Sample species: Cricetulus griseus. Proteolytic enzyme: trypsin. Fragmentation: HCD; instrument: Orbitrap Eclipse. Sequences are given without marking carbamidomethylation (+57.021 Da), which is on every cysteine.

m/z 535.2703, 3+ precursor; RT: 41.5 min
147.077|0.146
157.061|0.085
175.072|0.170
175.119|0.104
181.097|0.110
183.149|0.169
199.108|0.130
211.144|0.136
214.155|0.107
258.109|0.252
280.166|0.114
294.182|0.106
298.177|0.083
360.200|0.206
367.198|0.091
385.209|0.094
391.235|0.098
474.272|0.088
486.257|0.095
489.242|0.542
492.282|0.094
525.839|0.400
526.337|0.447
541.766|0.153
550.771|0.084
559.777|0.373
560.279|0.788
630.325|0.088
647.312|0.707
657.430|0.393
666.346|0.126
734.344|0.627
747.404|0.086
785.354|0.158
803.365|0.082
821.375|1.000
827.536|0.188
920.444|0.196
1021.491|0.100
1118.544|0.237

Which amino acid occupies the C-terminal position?
Arginine [R].

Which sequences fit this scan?
SSTPLPTVSSSAENAR [99%]

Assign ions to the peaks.
* 147.077 = a2
* 157.061 = b2-H2O
* 175.072 = b2
* 175.119 = y1
* 181.097 = int(TP-H2O)
* 183.149 = int(PL-CO)
* 199.108 = int(TP)
* 211.144 = int(PL)
* 258.109 = b3-H2O
* 280.166 = int(PTV-H2O)
* 298.177 = int(PTV)
* 360.200 = y3
* 385.209 = int(PTVS)
* 486.257 = b5
* 489.242 = y4
* 550.771 = y11-H2O^2
* 559.777 = y11^2
* 560.279 = y5
* 647.312 = y6
* 666.346 = b7-H2O
* 734.344 = y7
* 803.365 = y8-H2O
* 821.375 = y8
* 920.444 = y9
* 1021.491 = y10
* 1118.544 = y11

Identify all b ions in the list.
b2 and b5.

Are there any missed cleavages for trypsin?
Missed cleavages: none.